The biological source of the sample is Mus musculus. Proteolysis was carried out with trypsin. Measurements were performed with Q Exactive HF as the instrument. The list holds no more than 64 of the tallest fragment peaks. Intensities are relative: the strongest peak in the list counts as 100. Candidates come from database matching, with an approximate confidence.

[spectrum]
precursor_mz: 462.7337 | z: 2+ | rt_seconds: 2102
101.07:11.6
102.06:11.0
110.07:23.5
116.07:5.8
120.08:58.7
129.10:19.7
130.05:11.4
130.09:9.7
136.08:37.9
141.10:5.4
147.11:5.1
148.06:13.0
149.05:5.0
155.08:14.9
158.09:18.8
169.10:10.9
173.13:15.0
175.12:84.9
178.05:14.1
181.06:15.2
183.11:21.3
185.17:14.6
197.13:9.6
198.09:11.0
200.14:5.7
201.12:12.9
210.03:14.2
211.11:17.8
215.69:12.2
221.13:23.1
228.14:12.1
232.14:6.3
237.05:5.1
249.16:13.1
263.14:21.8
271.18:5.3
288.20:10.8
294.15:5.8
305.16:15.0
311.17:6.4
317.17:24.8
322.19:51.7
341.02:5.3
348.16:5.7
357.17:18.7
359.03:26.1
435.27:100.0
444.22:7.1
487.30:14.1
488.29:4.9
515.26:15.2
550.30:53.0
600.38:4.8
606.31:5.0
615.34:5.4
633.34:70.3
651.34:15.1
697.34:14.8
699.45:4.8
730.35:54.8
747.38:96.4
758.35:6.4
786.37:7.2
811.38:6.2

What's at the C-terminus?
That is arginine (R).

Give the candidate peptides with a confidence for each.
LNM[Oxidation]DLFR, 99%

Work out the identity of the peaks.
120.08: immonium F; 158.09: y1-NH3; 175.12: y1; 200.14: a2; 211.11: b2-NH3; 228.14: b2; 305.16: y2-NH3; 311.17: b3-CH4SO; 322.19: y2; 435.27: y3; 550.30: y4; 633.34: y5-CH4SO; 697.34: y5; 747.38: y6-CH4SO; 811.38: y6

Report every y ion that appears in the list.
y1, y2, y3, y4, y5 and y6.

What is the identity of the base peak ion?
The ion y3 accounts for m/z 435.27: the last 3 residues (LFR), charge 1+.

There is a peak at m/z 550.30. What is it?
You are looking at y4 at m/z 550.30, which corresponds to the last 4 residues (DLFR), charge 1+.

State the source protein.
Endoplasmic reticulum chaperone BiP (Hspa5, P20029), residues 331 to 337.